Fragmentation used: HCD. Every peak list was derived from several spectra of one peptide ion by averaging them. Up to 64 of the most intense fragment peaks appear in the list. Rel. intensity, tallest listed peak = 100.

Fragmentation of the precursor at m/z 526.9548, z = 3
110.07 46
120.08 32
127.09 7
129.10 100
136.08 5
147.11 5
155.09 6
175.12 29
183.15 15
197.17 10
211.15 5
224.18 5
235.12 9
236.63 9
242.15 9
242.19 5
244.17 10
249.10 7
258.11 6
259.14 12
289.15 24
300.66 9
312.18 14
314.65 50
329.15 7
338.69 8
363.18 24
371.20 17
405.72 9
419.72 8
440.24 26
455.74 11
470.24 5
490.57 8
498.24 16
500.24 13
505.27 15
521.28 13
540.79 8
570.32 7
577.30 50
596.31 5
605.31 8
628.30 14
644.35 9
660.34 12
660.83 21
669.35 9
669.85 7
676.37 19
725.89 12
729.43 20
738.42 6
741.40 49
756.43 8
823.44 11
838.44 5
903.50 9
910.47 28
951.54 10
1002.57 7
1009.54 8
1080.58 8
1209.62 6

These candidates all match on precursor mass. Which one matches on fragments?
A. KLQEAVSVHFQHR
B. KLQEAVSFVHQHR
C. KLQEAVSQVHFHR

B

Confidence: 0.99
Explained peaks:
577.30,y4
110.07,H immonium
120.08,F immonium
175.12,y1
910.47,y7
440.24,y3
289.15,y4(2+)
660.83,y11-17(2+)
676.37,y5
505.27,y8(2+)
312.18,y2
521.28,parent-17(3+)
660.34,y11-18(2+)
725.89,y12(2+)
455.74,y7(2+)
823.44,y6
242.15,int LQ
903.50,b8
605.31,y10(2+)
1080.58,y9
1009.54,y8
540.79,y9(2+)
756.43,b7
338.69,y5(2+)
570.32,b5
329.15,int QEA
1002.57,b9
258.11,int QE
1209.62,y10
738.42,b7-18
242.19,b2
596.31,y10-18(2+)
224.18,b2-18